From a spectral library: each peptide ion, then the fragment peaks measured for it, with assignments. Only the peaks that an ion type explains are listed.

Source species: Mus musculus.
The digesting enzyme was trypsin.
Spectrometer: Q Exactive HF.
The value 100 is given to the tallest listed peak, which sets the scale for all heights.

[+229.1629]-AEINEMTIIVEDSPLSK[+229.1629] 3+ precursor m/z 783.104
102.056	12	imm(E)
104.053	26	imm(M)
183.149	12	int PL-CO
185.165	10	int IV-CO
187.144	6	int TI-CO
201.124	7	int LS
203.066	4	int DS
211.145	4	int PL
213.160	6	int IV
215.085	14	int MT-H2O
215.140	4	int TI
227.067	3	int ED-H2O
229.119	7	int VE
230.171	48	intact tag
233.096	5	int MT
244.094	6	int NE
245.077	5	int ED
301.208	7	b1
337.226	5	y4++
376.276	44	y1
402.255	5	a2
430.251	35	b2
463.308	68	y2
515.343	5	a3
525.322	4	b3-H2O
543.336	28	b3
576.393	21	y3
657.379	50	b4
673.446	78	y4
758.426	14	a5
760.479	38	y5
769.394	4	b5-NH3
786.421	100	b5
857.495	4	y6-H2O
875.506	18	y6
889.469	6	a6
917.462	37	b6
986.538	6	y7-H2O
990.515	6	a7
1000.499	83	b7-H2O
1004.549	17	y7
1018.510	58	b7
1103.614	16	y8
1113.584	12	b8-H2O
1131.595	14	b8
1216.697	4	y9
1244.679	4	b9
ID confidence: very high, 99%